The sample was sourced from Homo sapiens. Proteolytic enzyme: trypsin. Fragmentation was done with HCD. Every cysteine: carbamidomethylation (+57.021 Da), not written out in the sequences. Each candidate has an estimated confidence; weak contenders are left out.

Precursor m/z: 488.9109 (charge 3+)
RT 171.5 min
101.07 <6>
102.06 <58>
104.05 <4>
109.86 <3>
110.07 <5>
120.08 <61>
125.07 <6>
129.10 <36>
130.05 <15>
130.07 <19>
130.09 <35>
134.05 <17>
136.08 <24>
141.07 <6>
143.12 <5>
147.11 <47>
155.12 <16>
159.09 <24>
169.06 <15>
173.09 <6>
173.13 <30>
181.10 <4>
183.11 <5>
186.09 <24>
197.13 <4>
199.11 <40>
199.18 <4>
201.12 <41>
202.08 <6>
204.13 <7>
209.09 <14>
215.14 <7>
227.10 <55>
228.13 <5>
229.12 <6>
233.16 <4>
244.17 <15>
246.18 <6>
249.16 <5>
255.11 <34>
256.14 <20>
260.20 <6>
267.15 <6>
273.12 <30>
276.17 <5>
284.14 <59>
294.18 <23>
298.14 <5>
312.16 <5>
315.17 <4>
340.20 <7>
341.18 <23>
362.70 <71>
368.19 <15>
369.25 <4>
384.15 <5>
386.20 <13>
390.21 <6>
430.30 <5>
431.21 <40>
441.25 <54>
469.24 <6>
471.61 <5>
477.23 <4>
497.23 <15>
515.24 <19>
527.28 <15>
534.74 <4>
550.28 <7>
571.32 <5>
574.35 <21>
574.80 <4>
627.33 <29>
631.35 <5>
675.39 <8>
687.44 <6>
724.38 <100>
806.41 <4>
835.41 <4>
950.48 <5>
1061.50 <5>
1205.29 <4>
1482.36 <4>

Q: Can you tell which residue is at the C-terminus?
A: K, that is, lysine.

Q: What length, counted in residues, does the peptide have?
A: 12 residues in total.

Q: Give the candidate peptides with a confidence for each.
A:
1. ANSLEPEPWFFK, probability 99%

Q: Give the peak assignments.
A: 724.38 -> y5 | 362.70 -> y5++ | 120.08 -> immonium F | 284.14 -> internal PW | 102.06 -> immonium E | 227.10 -> internal EP | 441.25 -> y3 | 147.11 -> y1 | 201.12 -> internal SL | 431.21 -> internal PWF | 199.11 -> internal EP-CO | 129.10 -> y1-H2O | 130.09 -> y1-NH3 | 255.11 -> b3-H2O | 173.13 -> internal SL-CO | 273.12 -> b3 | 627.33 -> y4 | 159.09 -> immonium W | 186.09 -> b2 | 294.18 -> y2 | 256.14 -> internal PW-CO | 515.24 -> b5 | 169.06 -> b2-NH3 | 497.23 -> b5-H2O | 368.19 -> b4-H2O | 209.09 -> internal EP-H2O | 386.20 -> b4 | 202.08 -> internal NS | 276.17 -> y2-H2O | 183.11 -> internal SL-H2O | 950.48 -> y7 | 1061.50 -> y8-H2O | 835.41 -> y6-H2O | 315.17 -> internal NSL

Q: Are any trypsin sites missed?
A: Zero.